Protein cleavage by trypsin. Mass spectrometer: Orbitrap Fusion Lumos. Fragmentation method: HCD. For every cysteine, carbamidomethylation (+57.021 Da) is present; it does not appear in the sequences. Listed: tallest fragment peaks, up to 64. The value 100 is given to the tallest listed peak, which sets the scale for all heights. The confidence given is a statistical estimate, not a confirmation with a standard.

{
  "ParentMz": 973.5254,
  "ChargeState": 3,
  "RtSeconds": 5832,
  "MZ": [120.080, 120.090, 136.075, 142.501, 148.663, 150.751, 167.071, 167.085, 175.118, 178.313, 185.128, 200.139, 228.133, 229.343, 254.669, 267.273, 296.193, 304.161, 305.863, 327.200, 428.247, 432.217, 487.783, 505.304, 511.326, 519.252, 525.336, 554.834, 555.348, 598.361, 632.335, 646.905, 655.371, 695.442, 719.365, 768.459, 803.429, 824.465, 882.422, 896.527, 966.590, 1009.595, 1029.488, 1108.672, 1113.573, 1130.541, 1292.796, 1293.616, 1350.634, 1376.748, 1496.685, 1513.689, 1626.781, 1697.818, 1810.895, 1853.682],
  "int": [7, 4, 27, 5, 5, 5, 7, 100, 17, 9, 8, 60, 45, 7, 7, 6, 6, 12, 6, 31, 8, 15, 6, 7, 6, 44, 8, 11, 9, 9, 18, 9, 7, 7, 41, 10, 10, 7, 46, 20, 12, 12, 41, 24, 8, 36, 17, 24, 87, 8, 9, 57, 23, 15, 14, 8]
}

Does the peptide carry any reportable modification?
No, none.

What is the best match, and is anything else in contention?
- NIVTGLGIGALVLAIYGYTFYSISQER (99%)

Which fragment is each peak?
F immonium (120.080), Y immonium (136.075), y1 (175.118), internal AL (185.128), a2 (200.139), b2 (228.133), y2 (304.161), b3 (327.200), b4 (428.247), y3 (432.217), y4 (519.252), b6 (598.361), y5 (632.335), b7 (655.371), y6 (719.365), b8 (768.459), y7 (882.422), b10 (896.527), b11 (1009.595), y8 (1029.488), b12 (1108.672), y9 (1130.541), b14 (1292.796), y10 (1293.616), y11 (1350.634), y12-NH3 (1496.685), y12 (1513.689), y13 (1626.781), y14 (1697.818), y15 (1810.895)

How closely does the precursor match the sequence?
Calculated m/z: 973.5269; error: -1.6 ppm.

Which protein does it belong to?
Cytochrome c oxidase assembly factor 3 homolog, mitochondrial (COA3, Q9Y2R0), residues 57 to 83.